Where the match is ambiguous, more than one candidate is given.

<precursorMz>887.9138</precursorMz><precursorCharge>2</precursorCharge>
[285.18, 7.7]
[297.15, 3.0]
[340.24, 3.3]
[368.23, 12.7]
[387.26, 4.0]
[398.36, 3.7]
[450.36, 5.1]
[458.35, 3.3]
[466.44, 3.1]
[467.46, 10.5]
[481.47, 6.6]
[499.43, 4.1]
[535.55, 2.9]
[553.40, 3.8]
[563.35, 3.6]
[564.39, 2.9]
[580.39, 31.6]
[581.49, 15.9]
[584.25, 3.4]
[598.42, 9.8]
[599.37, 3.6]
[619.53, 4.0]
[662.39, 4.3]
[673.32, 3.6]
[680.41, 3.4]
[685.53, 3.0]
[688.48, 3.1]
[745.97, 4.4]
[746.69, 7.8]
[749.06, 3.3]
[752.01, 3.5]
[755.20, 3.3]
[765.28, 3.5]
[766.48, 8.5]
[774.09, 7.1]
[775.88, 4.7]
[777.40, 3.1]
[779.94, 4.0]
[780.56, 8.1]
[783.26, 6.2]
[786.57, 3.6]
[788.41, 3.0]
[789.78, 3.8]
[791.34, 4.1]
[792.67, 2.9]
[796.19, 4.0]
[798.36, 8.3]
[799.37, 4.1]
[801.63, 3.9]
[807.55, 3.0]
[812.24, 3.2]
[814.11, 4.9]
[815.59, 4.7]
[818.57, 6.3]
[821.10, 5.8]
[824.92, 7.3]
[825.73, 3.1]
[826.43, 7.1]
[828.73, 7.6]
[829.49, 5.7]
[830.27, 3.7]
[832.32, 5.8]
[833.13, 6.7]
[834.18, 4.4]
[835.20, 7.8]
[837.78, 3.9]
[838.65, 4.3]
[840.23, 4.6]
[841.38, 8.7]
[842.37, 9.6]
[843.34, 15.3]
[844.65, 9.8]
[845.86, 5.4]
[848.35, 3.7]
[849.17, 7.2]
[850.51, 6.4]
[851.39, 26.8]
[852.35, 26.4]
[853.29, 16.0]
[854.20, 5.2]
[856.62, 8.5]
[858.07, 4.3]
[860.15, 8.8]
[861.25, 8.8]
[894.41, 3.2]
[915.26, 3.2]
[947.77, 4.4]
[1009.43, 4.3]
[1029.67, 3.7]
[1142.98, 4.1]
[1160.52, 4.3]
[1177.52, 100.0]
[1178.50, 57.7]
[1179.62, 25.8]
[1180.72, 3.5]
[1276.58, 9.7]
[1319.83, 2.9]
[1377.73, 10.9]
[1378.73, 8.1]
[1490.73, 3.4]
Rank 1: NAVITVPAY[Phospho]FNDSQR, likely; NAVITVPAYFNDS[Phospho]QR, long shot
Fragment annotation under the best match: 1177.52 = y9 | 1178.50 = y9 M+1 | 580.39 = b6-H2O | 581.49 = b6-H2O M+1 | 1377.73 = y11 | 598.42 = b6 | 1276.58 = y10 | 766.48 = b8 or y6 | 1378.73 = y11 M+1 | 1160.52 = y9-NH3 | 499.43 = b5 | 398.36 = b4 | 599.37 = b6 M+1 | 1490.73 = y12

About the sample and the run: The sample material stems from Homo sapiens. Experimental condition: strain: HEK293 SHP2 knockout; material: cells; genotype: SHP2 C459S/D425A substrate-trapping mutant; treatment: EGF; extract: global, PT66 phosphotyrosine antibody and PolyMAC enrichment. The protease here was trypsin. Spectra were recorded on LTQ Orbitrap Velos using CID fragmentation. Fragments were measured at unit resolution, so match them within 0.5 m/z.